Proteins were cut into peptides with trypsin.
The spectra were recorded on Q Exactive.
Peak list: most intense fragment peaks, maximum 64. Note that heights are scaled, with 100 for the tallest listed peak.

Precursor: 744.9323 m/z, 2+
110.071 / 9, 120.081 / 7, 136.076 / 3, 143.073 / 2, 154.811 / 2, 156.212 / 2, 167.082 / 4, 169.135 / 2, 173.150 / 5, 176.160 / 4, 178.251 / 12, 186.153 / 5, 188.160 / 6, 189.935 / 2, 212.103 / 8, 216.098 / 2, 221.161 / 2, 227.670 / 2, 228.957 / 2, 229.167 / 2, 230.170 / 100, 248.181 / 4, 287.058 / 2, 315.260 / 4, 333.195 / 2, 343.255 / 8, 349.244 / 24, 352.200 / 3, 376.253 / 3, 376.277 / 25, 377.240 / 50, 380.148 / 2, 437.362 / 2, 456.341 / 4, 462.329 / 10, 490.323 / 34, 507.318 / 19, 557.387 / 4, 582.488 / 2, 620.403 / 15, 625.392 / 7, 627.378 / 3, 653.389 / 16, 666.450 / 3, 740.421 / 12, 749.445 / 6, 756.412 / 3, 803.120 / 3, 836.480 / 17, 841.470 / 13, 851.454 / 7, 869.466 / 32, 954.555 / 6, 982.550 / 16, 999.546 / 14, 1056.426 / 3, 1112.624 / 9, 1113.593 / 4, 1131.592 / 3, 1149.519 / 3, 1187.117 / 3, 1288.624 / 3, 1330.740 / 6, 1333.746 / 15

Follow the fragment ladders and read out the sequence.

The neutral mass calculated from the precursor m/z 744.9323 and charge 2+ is 1487.850 Da.

y-ion series, C-terminus onward, starting at 19.018 (water plus a proton):
y1 376.277: +357.259 = K(+229.16)
y2 507.318: +131.041 = M
y3 620.403: +113.085 = L/I
y4 749.445: +129.042 = E
y5 836.480: +87.035 = S
y6 999.546: +163.066 = Y
y7 1112.624: +113.078 = L/I
What remains between the final y ion and the whole peptide (MH+)? 376.23 = F with the terminal +229.16

b ladder as read from the N-terminus, with a proton (1.007) as the base:
b1 377.240: +376.233 = F with the terminal +229.16
b2 490.323: +113.083 = L/I
b3 653.389: +163.066 = Y
b4 740.421: +87.032 = S
b5 869.466: +129.045 = E
b6 982.550: +113.084 = L/I
b7 1113.593: +131.043 = M
Gap from the last b ion to MH+ - H2O: 357.25 = K(+229.16)

The sequence assigned to this spectrum is [TMT6plex]-FLYSELMK[TMT6plex], and its computed mass is 1487.846 Da. Telling L from I takes more than these masses.

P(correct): 99%
Peak annotations: 230.170 [intact tag] | 377.240 [b1] | 490.323 [b2] | 869.466 [b5] | 376.277 [y1] | 349.244 [a1] | 507.318 [y2] | 836.480 [y5] | 982.550 [b6] | 653.389 [b3] | 620.403 [y3] | 999.546 [y6] | 841.470 [a5] | 740.421 [b4] | 462.329 [a2] | 1112.624 [y7] | 120.081 [imm(F)] | 851.454 [b5-H2O] | 625.392 [a3] | 749.445 [y4] | 954.555 [a6] | 1113.593 [b7] | 136.076 [imm(Y)] | 380.148 [internal YSE]